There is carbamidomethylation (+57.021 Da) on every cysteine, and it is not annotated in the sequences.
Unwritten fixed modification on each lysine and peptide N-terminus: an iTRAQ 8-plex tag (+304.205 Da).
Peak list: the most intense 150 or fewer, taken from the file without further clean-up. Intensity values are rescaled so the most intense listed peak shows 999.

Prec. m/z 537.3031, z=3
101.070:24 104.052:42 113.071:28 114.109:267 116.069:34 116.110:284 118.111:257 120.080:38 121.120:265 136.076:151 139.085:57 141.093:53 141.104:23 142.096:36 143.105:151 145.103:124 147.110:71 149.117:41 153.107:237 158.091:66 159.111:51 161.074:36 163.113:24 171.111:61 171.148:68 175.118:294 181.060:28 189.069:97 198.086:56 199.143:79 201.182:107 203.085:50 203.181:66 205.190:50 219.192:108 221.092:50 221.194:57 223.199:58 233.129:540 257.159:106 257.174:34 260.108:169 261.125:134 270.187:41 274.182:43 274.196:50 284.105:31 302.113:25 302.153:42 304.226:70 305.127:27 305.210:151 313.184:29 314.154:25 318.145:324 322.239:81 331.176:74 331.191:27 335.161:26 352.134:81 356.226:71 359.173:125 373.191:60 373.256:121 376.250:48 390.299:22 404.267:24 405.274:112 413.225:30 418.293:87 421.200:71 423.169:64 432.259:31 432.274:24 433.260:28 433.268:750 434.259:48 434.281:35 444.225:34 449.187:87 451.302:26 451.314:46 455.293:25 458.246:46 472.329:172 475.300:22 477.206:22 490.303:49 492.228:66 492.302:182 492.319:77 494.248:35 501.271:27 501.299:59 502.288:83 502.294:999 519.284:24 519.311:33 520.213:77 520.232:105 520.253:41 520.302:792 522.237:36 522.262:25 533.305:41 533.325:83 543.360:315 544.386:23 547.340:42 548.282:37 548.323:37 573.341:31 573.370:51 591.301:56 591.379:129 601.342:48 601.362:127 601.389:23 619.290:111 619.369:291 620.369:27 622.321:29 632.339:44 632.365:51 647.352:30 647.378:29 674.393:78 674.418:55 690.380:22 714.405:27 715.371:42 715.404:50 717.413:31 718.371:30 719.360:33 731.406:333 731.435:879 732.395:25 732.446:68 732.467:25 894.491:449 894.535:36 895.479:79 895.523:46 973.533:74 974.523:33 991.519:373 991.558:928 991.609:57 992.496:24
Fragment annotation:
- 175.118: y1
- 274.182: y2
- 373.256: y3
- 472.329: y4
- 543.360: y5
- 674.393: y6
- 731.435: y7
- 894.491: y8
- 991.558: y9
- 433.268: b1
- 520.302: b2
- 619.369: b3
- 158.091: y1-NH3
- 257.159: y2-NH3
- 356.226: y3-NH3
- 455.293: y4-NH3
- 714.405: y7-NH3
- 974.523: y9-NH3
- 502.294: b2-H2O
- 601.362: b3-H2O
- 405.274: a1
- 492.302: a2
- 591.379: a3
- 161.074: int GM-CO
- 171.111: int AV
- 171.148: int VV-CO
- 189.069: int GM
- 199.143: int VV
- 203.085: int MA
- 221.092: int YG
- 233.129: int PY-CO
- 260.108: int GMA
- 261.125: int PY
- 302.153: int MAV
- 318.145: int PYG
- 352.134: int YGM
- 359.173: int GMAV
- 423.169: int YGMA
- 449.187: int PYGM
- 619.290: int PYGMAV
- 101.070: immonium Q
- 104.052: immonium M
- 136.076: immonium Y
- 305.210: cleaved tag
- 114.109: reporter
- 116.110: reporter
- 118.111: reporter
- 121.120: reporter
- 620.369: b3 iso1
ID: QSVPYGMAVVVR - firm, 99%
Calculated monoisotopic mass: 1608.8965 Da | Precursor error: -5.6 ppm | Cleavages seen: 11 of 11 | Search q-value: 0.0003 | Protein match: Junctophilin (JPH2, A0ABI7ZVK9) | Protein positions: 145-156 | Precursor neutral mass: 1608.887 Da

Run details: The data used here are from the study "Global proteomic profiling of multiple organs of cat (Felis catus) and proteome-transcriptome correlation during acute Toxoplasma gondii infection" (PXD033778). In terms of species, the sample is from Felis catus. Experimental condition: time: 7 days post-infection. Digestion: trypsin. Recorded on TripleTOF 5600.